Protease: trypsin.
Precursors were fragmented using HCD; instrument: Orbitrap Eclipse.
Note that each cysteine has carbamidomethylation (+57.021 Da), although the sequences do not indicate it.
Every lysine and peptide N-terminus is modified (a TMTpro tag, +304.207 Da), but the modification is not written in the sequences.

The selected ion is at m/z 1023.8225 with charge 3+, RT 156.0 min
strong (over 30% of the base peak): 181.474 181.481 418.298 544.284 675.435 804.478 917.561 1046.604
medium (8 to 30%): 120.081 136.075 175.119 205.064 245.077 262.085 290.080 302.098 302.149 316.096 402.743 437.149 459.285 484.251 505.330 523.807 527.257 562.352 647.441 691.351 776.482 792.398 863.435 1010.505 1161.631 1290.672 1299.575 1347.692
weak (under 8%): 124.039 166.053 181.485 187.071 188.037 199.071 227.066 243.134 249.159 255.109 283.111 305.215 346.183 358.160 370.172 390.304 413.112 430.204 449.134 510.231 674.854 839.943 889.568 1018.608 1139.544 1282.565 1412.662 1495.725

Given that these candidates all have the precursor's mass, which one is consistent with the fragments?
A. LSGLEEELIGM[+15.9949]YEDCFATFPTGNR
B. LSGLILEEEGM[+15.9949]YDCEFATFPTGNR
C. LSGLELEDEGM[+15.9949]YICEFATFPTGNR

Selected: C, LSGLELEDEGM[+15.9949]YICEFATFPTGNR. Matched fragment ions of the b and y series: 12 for A, 13 for B and 20 for C.

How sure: very high
Peaks accounted for: 120.081 is imm(F), 136.075 is imm(Y), 175.119 is y1, 187.071 is int EG, 205.064 is int GM[+15.9949], 227.066 is int ED-H2O, 243.134 is int LE, 245.077 is int ED, 262.085 is int CE-CO, 290.080 is int CE, 302.098 is int DEG, 305.215 is intact tag, 346.183 is y3, 358.160 is int LED, 370.172 is int PTGN, 390.304 is a1, 418.298 is b1, 430.204 is y4-NH3, 437.149 is int CEF, 449.134 is int DEGM[+15.9949], 505.330 is b2, 527.257 is y5-NH3, 544.284 is y5, 562.352 is b3, 647.441 is a4, 675.435 is b4, 691.351 is y6, 776.482 is a5, 792.398 is y7, 804.478 is b5, 863.435 is y8, 889.568 is a6, 917.561 is b6, 1010.505 is y9, 1018.608 is a7, 1046.604 is b7, 1139.544 is y10, 1161.631 is b8, 1290.672 is b9, 1299.575 is y11, 1347.692 is b10, 1412.662 is y12